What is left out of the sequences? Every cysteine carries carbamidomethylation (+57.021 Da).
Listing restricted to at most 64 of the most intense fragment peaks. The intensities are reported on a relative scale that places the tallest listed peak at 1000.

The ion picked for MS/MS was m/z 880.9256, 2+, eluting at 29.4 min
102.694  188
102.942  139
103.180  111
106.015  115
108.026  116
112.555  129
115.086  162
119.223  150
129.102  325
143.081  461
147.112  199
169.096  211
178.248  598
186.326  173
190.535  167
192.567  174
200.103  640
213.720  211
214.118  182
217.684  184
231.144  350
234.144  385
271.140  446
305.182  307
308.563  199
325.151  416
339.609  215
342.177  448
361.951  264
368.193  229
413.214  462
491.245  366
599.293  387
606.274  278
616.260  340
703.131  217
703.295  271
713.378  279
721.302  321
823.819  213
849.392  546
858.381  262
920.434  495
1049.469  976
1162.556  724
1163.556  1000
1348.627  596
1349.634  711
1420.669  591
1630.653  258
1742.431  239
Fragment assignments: {"147.112": "y1 +K", "234.144": "y2 +S", "305.182": "y3 +A", "491.245": "y5 +AD", "606.274": "y6 +D", "721.302": "y7 +D", "849.392": "y8 +K", "920.434": "y9 +A", "1049.469": "y10 +E", "1162.556": "y11 +I", "1348.627": "y12 +W", "143.081": "b2 +AA", "214.118": "b3 +A", "342.177": "b4 +Q", "413.214": "b5 +A", "599.293": "b6 +W", "129.102": "y1-H2O", "703.295": "y7-H2O", "325.151": "b4-NH3", "115.086": "a2", "200.103": "int(AQ)", "271.140": "int(AAQ)", "1163.556": "y11 isotope", "1349.634": "y12 isotope"}
Putative peptide: AAAQAWIEAKDDADASK
Match confidence: almost certain, 99%
Mods: none; Calculated monoisotopic mass: 1759.8377 Da; Error: -0.6 ppm; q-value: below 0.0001; Protein match: Pyruvate:ferredoxin (Flavodoxin) oxidoreductase (nifJ, A0A2M8TLQ2); Position in protein: 915-931; Observed mass: 1759.837 Da; Order not fixed by the main ion series: A13-D14

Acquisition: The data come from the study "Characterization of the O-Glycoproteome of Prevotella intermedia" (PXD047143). The origin of the sample is Prevotella intermedia ATCC 25611 = DSM 20706. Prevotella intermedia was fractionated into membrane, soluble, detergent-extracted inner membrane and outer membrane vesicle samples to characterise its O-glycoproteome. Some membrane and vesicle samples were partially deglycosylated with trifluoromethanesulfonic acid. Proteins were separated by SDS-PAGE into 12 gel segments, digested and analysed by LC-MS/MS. Sample conditions: strain: ATCC 25611. enzyme=trypsin. The mass spectrometer used for acquisition was Orbitrap Fusion Lumos.